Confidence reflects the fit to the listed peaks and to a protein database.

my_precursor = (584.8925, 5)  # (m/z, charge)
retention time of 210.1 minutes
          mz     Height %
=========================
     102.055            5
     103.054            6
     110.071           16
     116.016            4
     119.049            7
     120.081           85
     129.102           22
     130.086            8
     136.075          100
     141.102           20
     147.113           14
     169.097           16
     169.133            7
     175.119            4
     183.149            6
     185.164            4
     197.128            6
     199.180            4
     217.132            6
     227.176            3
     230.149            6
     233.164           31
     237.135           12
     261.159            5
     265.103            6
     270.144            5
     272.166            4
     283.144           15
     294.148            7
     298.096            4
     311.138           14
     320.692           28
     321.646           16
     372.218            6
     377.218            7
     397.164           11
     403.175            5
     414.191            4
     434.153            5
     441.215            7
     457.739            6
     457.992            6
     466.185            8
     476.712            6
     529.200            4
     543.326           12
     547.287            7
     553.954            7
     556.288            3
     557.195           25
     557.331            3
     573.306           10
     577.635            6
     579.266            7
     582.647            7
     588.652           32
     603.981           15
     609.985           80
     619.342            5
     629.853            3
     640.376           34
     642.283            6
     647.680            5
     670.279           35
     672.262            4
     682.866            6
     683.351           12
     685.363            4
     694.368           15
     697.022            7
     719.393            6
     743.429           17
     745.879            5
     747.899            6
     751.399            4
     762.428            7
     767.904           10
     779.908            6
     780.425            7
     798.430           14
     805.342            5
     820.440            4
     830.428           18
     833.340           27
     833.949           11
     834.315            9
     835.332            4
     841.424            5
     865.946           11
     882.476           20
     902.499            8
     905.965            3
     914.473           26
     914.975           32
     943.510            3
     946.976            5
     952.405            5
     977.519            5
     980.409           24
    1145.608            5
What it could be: {"VHC(+57.02)C(+57.02)LYFIPATGHSLRPLDIEFM(+15.99)K": "high"}
Formula: C132H202N34O35S3
Calculated mass: 2919.4234 Da
Precursor mass error: +0.9 ppm
Intensity explained: 65%
Source protein: Septin-9 (SEPTIN9, Q9UHD8)
Measured neutral mass: 2919.426 Da
Residues whose order the peaks leave open: V1-H2, S14-E21
Assigned peaks:
| m/z | ion |
|---|---|
| 102.055 | E immonium |
| 110.071 | H immonium |
| 120.081 | F immonium |
| 129.102 | y(1)-H2O |
| 130.086 | y(1)-NH3 |
| 136.075 | Y immonium |
| 141.102 | internal-PA-CO |
| 147.113 | y(1) |
| 169.097 | internal-PA |
| 230.149 | y(2)-CH4SO |
| 233.164 | internal-FI-CO |
| 237.135 | b(2) |
| 261.159 | internal-FI |
| 270.144 | internal-PAT |
| 283.144 | internal-YF-CO |
| 294.148 | y(2) |
| 298.096 | internal-HC(+57.02) |
| 311.138 | internal-YF |
| 377.218 | y(3)-CH4SO |
| 397.164 | b(3) |
| 434.153 | internal-C(+57.02)C(+57.02)L |
| 441.215 | y(3) |
| 529.200 | a(4) |
| 553.954 | y(14) 3+ |
| 557.195 | b(4) |
| 577.635 | y(15) 3+ |
| 609.985 | y(16) 3+ |
| 619.342 | y(5)-CH4SO |
| 642.283 | a(5) |
| 647.680 | y(17) 3+ |
| 670.279 | b(5) |
| 682.866 | y(11) 2+ |
| 719.393 | y(12)-CH4SO 2+ |
| 751.399 | y(12) 2+ |
| 779.908 | y(13) 2+ |
| 798.430 | y(14)-CH4SO 2+ |
| 805.342 | a(6) |
| 830.428 | y(14) 2+ |
| 833.340 | b(6) |
| 833.949 | y(15)-CH4SO 2+ |
| 865.946 | y(15) 2+ |
| 882.476 | y(16)-CH4SO 2+ |
| 905.965 | y(16)-NH3 2+ |
| 914.473 | y(16) 2+ |
| 914.975 | y(16) 2+ isotope |
| 980.409 | b(7) |

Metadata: The origin of the sample is Homo sapiens. Experimental condition: material: cell line; strain: OVCA433. The proteins had been digested by trypsin. The fragmentation method was HCD.